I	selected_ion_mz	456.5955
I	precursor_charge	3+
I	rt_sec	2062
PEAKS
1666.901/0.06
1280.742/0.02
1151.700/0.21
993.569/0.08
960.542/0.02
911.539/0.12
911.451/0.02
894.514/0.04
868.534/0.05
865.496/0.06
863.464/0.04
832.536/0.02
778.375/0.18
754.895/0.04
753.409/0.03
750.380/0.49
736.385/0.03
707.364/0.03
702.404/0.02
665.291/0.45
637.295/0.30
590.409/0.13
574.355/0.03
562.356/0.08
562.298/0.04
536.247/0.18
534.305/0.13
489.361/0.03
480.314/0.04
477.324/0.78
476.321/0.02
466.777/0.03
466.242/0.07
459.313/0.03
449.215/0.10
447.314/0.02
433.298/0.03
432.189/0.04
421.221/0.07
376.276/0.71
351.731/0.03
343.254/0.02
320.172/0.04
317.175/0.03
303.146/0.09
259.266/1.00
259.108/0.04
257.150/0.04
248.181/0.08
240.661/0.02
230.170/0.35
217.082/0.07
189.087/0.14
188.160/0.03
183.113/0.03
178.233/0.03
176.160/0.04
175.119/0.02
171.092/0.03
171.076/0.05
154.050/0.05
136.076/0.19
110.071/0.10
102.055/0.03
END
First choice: SEYREIITK[+229.1629]
Confidence: confident, 99%
PTMs: a TMT 6/10/11-plex tag on K9
Calculated monoisotopic mass: 1366.7659 Da
Precursor error: -0.9 ppm
Share of listed intensity explained: 60%
Bond coverage: 7 of 8
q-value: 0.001
Protein: Spore coat protein E (cotE, P14016)
Precursor neutral mass: 1366.765 Da
Identified fragments: 376.276 -> y1, 477.324 -> y2, 590.409 -> y3, 832.536 -> y5, 1151.700 -> y7, 1280.742 -> y8, 217.082 -> b2, 536.247 -> b4, 665.291 -> b5, 778.375 -> b6, 459.313 -> y2-H2O, 189.087 -> a2, 637.295 -> a5, 750.380 -> a6, 320.172 -> internal YR, 449.215 -> internal EYR, 562.298 -> internal YREI, 102.055 -> Imm-E, 136.076 -> Imm-Y, 230.170 -> whole tag

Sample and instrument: Species of origin: Bacillus subtilis PY79. Experimental condition: strain: PY79; material: mature spores; extract: high pH reversed-phase peptide fraction; fraction: 2. Enzyme: trypsin. Note that the instrument was Orbitrap Fusion.